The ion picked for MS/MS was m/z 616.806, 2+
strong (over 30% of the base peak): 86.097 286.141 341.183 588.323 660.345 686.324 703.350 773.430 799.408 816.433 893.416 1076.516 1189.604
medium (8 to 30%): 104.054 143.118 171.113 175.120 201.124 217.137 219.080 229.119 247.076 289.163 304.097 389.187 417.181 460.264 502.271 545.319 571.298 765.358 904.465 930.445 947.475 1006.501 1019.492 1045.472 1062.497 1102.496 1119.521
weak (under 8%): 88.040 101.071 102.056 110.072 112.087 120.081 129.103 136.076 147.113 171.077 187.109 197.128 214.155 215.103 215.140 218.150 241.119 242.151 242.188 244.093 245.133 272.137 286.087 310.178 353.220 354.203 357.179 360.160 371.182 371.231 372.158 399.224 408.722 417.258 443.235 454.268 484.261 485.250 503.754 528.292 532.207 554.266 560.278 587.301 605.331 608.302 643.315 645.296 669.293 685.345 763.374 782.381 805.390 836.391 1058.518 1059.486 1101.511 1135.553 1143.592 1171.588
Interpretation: LGDMLDQK[Carbamyl]NR, 0.90
Theoretical neutral mass: 1231.5979 Da
Bonds covered: 9 of 9
Measured neutral mass: 1231.597 Da
Fragment assignments: L/I immonium 86.097; D immonium 88.040; Q immonium 101.071; M immonium 104.054; R-NH3 immonium 112.087; a2 143.118; b2 171.113; y1 175.120; int. LD-CO 201.124; int. ML-CO 217.137; int. DM-CO 219.080; int. LD 229.119; int. DQ 244.093; int. ML 245.133; int. DM 247.076; y2-NH3 272.137; b3 286.141; y2 289.163; int. GDM 304.097; int. LDQ 357.179; int. DML 360.160; a4 389.187; y6²⁺ 408.722; b4 417.181; y3-NH3 443.235; y3 460.264; y4-NH3 571.298; y4 588.323; b6 645.296; y5-H2O 685.345; y5-NH3 686.324; y5 703.350; y6-NH3 799.408; y6 816.433; y7-NH3 930.445; y7 947.475; y8-NH3 1045.472; y8 1062.497; y9-H2O 1101.511; y9-NH3 1102.496; y9 1119.521

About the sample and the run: Organism of origin: Enterobacter cloacae. Experimental condition: strain: ATCC 23355; material: cell lysate; extract: streptavidin enrichment of click-labelled proteins. Peptides were generated by digestion with trypsin. The measurements were made on Q Exactive Plus. Charge deconvolution was applied to those fragments whose charge was readable.